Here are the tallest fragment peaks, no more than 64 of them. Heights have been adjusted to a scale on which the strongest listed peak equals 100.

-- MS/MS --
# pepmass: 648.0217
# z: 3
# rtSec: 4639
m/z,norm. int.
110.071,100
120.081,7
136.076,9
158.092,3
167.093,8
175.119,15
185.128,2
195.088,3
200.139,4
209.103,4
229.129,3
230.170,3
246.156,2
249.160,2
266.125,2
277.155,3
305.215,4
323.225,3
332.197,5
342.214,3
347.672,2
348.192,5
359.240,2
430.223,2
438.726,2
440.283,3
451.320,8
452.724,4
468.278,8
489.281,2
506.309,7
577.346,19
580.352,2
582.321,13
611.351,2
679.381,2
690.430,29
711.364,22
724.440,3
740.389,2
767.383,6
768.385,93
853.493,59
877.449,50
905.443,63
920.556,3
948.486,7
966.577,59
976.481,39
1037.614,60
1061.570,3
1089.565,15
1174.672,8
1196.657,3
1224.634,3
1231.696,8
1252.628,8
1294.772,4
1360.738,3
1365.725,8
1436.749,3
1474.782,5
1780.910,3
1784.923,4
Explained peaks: 110.071 is Imm-H, 120.081 is Imm-F, 136.076 is Imm-Y, 158.092 is y1-17, 167.093 is int(GH-28), 175.119 is y1, 185.128 is int(AL), 195.088 is int(GH), 209.103 is int(HA), 229.129 is y2-17, 246.156 is y2, 249.160 is int(LY-28), 266.125 is int(GHA), 277.155 is int(LY), 305.215 is tag ion, 332.197 is int(LAF), 342.214 is y3-17, 348.192 is int(ALY), 359.240 is y3, 440.283 is a1, 468.278 is b1, 489.281 is y4-17, 506.309 is y4, 577.346 is y5, 582.321 is b2, 690.430 is y6, 711.364 is b3, 740.389 is a4, 768.385 is b4, 853.493 is y7, 877.449 is a5, 905.443 is b5, 948.486 is a6, 966.577 is y8, 976.481 is b6, 1037.614 is y9, 1061.570 is a7, 1089.565 is b7, 1174.672 is y10, 1224.634 is a8, 1231.696 is y11, 1252.628 is b8, 1360.738 is y12, 1365.725 is b9, 1436.749 is b10, 1474.782 is y13
Top hit: [TMTpro]-YNEGHALYLAFLAR
Assignment confidence: 0.99
Mods: a TMTpro tag on the N-terminus
Molecular formula: C85[13C]7H137N21[15N]2O23
Intensity explained: 93%
Cleavages seen: 13 of 13
Protein's organism: Rattus norvegicus
Neutral mass: 1941.043 Da

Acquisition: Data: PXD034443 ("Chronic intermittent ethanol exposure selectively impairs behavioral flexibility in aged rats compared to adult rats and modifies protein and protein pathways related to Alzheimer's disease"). Sampled organism(s): Rattus norvegicus. Recorded for this sample: material: hippocampus; time: young adult (8 weeks old at start); tmt mix: ethanol gavage and water gavage rats; fraction: 13. Digestion enzyme: trypsin. Instrument | Q Exactive HF.